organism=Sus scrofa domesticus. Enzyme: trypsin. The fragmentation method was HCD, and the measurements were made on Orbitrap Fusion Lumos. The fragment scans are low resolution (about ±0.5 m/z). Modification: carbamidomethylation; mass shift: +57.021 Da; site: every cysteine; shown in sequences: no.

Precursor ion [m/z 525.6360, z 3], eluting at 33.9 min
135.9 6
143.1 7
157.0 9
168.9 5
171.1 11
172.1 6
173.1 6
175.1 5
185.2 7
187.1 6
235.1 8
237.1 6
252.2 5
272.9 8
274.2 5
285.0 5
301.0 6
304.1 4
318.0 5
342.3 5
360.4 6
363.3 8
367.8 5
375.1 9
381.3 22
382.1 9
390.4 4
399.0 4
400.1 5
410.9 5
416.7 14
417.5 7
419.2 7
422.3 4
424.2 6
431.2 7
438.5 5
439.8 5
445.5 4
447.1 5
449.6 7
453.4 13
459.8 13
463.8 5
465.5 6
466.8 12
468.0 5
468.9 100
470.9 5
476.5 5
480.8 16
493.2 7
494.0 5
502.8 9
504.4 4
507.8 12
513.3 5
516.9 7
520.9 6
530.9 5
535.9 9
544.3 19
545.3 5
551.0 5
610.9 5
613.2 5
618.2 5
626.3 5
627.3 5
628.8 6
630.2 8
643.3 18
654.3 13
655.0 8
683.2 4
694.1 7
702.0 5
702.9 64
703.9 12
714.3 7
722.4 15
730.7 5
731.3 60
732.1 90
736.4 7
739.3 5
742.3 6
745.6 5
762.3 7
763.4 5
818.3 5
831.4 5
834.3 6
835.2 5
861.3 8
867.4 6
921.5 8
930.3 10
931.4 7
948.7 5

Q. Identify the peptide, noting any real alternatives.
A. LGPSR[Label:13C(6)15N(4)]PQSVVYPVR[Label:13C(6)15N(4)]
Certainty: 0.99

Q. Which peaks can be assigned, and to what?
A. 171.1 b2+ | 185.2 y1+ | 381.3 y3+ | 466.8 b9++ | 468.9 y12+++ | 544.3 y4+ | 545.3 y4+ 13C | 643.3 y5+ | 654.3 y11++ | 702.9 y12++ | 722.4 y13-H2O++ | 731.3 y13++